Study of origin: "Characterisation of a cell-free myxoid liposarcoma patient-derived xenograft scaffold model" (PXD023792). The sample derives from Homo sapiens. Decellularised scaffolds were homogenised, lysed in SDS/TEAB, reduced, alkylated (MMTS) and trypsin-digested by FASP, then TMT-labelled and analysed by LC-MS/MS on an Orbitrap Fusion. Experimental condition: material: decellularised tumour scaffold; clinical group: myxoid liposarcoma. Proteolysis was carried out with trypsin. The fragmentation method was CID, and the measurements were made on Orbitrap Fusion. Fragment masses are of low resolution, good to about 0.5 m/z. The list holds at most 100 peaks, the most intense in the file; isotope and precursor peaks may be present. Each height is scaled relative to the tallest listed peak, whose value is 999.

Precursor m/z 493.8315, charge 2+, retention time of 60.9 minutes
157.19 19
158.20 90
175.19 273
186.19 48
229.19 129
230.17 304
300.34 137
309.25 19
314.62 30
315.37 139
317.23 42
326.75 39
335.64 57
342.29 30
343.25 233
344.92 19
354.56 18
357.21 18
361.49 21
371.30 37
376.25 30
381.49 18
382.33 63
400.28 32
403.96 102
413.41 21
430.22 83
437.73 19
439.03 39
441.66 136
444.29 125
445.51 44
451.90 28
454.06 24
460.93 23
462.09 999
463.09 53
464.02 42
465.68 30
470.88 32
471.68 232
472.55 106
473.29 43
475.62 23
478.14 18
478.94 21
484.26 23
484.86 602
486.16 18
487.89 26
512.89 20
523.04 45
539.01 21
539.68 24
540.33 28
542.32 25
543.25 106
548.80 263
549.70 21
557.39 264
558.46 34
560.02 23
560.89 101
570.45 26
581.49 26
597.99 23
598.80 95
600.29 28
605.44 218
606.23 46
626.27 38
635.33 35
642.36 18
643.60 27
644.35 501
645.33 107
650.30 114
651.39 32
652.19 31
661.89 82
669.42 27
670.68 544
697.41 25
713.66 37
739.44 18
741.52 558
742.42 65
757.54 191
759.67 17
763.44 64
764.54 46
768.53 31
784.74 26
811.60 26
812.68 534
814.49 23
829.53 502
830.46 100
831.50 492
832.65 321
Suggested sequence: (+229.16)-LTILAAR - 99%
Formula: C42[13C]4H84N11[15N]O11 | Error: -0.3 ppm | Intensity explained: 40% | Bonds covered: 6 of 6 | Protein's organism: Homo sapiens | Order not shown by the fragments: none
Peak labels: 175.19 [y1]; 229.19 [y2-NH3]; 315.37 [a1]; 317.23 [y3]; 343.25 [b1]; 430.22 [y4]; 444.29 [b2]; 484.86 [p-H2O++]; 543.25 [y5]; 557.39 [b3]; 558.46 [b3 isotope]; 644.35 [y6]; 645.33 [y6 isotope]; 670.68 [b4]; 741.52 [b5]; 742.42 [b5 isotope]; 812.68 [b6]